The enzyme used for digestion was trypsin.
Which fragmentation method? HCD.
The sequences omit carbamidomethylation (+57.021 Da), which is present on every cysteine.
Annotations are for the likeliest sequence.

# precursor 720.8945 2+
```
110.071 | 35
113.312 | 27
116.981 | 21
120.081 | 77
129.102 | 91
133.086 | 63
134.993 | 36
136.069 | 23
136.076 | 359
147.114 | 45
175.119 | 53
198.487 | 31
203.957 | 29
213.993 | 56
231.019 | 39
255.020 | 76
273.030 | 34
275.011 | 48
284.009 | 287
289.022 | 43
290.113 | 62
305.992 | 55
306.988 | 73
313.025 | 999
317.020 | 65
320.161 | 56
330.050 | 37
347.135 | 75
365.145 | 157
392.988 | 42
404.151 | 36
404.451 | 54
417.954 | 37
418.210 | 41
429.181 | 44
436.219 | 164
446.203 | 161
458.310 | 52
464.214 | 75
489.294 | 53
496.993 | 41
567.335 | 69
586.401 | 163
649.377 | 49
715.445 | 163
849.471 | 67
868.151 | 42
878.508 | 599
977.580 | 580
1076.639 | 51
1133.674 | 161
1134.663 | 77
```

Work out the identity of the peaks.
878.508 (y7); 977.580 (y8); 136.076 (Y immonium); 436.219 (a5); 715.445 (y6); 586.401 (y5); 446.203 (b5-H2O); 1133.674 (y10); 365.145 (b4); 129.102 (y1-H2O); 347.135 (b4-H2O); 464.214 (b5); 567.335 (y10++); 290.113 (b3-H2O); 320.161 (YGV internal); 489.294 (y8++); 1076.639 (y9); 147.114 (y1)

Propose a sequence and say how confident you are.
GSYGVVYEAVIRK, high, 99%